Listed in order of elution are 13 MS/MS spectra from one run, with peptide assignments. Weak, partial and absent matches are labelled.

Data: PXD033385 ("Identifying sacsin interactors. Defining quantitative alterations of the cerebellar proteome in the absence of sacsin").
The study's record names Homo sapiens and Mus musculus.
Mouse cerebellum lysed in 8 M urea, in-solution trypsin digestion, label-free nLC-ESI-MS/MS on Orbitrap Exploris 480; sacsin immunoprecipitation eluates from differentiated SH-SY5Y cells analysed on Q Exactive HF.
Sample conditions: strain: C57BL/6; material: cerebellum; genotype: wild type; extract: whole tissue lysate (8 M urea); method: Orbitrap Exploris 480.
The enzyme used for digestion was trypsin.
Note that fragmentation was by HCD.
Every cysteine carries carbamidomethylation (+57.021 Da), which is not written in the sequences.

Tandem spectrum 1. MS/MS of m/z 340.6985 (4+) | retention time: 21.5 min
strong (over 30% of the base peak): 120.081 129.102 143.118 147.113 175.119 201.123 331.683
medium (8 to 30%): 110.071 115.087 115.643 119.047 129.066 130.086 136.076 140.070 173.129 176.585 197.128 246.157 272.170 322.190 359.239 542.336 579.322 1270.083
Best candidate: unknown
Neutral mass: 1358.765 Da

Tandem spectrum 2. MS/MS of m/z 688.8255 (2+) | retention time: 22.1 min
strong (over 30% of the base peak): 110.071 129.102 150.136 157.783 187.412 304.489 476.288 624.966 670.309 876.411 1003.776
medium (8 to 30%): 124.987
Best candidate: KWDADEDVDRK (about even)
Neutral mass: 1375.636 Da
Ion assignments: 129.102: y1-H2O, 876.411: y7

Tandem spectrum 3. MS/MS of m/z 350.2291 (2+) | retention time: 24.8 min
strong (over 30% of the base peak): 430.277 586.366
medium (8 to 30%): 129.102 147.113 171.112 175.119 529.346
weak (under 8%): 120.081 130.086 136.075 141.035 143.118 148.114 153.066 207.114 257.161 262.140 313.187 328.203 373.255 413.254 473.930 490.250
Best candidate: IGVGVVR (highly likely)
Modifications: none; Error: -0.4 ppm; Neutral mass: 698.444 Da
Ion assignments: 143.118: a2, 171.112: b2, 175.119: y1, 257.161: y2-NH3, 313.187: int(GVGV), 373.255: y3, 413.254: y4-NH3, 430.277: y4, 529.346: y5, 586.366: y6

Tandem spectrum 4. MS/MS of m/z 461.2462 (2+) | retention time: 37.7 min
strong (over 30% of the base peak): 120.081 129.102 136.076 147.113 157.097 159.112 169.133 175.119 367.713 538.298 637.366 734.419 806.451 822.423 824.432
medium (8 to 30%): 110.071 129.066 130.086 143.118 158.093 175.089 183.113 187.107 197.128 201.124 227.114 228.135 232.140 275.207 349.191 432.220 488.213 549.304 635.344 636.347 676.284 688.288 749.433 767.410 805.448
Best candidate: none found
Neutral mass: 920.478 Da

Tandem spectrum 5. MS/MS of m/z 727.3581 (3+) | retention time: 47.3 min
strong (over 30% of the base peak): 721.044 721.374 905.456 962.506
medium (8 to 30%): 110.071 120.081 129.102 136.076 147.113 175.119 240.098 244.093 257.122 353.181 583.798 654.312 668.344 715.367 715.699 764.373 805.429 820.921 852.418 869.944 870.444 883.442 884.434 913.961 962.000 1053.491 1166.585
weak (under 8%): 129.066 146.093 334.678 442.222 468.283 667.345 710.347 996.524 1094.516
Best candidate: none found
Neutral mass: 2179.052 Da

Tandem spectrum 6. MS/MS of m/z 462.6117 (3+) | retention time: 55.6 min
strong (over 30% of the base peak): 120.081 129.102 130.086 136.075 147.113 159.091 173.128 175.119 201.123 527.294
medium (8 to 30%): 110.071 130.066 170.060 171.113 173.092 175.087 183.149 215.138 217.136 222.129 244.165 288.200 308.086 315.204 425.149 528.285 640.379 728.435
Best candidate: not identified
Neutral mass: 1384.813 Da

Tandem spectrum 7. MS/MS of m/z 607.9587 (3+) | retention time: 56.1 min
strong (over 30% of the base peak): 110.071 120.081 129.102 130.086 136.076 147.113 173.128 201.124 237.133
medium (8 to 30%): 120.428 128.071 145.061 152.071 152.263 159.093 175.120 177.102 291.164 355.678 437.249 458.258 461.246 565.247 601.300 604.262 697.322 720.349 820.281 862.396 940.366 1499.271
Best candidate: no peptide assigned
Neutral mass: 1820.854 Da

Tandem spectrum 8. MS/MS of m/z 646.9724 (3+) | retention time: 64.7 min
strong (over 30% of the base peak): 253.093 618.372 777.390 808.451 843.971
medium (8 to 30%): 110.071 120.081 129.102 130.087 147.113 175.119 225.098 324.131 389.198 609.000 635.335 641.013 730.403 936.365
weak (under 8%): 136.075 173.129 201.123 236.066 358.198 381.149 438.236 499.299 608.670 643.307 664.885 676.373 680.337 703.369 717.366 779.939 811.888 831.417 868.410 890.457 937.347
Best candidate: VSENDFEDLLPNQGFSK (highly likely)
Modifications: none; Error: -2.7 ppm; Protein match: Cyclin-G-associated kinase (Gak, Q99KY4); Neutral mass: 1937.895 Da
Ion assignments: 120.081: imm F, 129.102: y1-H2O, 130.087: y1-NH3, 147.113: y1, 389.198: y7^2, 438.236: y4, 680.337: y6, 777.390: y7, 936.365: b8

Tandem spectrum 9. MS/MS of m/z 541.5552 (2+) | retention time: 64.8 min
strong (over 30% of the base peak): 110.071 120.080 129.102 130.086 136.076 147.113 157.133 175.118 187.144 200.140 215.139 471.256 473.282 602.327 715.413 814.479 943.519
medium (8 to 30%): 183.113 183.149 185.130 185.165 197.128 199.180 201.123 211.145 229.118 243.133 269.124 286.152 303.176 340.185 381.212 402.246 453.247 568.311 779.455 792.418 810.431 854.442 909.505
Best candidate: unassigned
Neutral mass: 1081.096 Da
Several fragments fit a peptide of similar m/z: LAGTQPLEVLEAVQR (3+), giving 175.118: y1, 185.130: b2, 303.176: y2, 402.246: y3, 471.256: b5, 473.282: y4, 568.311: b6, 602.327: y5, 715.413: y6, 810.431: b8, 814.479: y7, 909.505: b9, 943.519: y8

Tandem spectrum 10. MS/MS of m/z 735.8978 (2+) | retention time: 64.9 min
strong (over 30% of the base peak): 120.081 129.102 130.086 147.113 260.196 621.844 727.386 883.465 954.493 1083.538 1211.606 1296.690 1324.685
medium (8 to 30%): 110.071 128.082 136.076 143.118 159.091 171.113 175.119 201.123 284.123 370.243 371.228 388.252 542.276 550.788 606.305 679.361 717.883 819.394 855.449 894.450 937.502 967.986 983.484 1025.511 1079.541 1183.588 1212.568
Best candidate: unknown
Neutral mass: 1469.781 Da

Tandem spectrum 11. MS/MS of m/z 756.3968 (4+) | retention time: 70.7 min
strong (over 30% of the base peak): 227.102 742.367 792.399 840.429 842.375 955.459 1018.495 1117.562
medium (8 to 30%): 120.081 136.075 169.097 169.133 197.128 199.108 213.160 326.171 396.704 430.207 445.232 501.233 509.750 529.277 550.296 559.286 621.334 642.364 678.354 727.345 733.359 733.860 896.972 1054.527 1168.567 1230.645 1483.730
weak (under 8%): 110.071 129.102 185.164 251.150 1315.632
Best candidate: no reliable match
Neutral mass: 3021.558 Da

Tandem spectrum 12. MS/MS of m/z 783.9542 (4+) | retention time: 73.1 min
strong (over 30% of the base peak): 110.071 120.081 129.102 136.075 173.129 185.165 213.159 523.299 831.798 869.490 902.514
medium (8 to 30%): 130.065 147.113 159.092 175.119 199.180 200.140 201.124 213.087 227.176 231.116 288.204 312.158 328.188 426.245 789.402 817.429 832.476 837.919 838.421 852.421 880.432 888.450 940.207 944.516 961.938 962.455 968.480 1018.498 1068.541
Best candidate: no peptide assigned
Neutral mass: 3131.788 Da

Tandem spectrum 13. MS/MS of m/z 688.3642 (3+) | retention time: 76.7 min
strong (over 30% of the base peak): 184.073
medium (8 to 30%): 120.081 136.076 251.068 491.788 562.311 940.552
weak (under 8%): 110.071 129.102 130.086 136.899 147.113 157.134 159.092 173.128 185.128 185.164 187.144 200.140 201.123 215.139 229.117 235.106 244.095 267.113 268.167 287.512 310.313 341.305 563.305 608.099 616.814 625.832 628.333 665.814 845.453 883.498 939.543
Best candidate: unidentified
Neutral mass: 2062.071 Da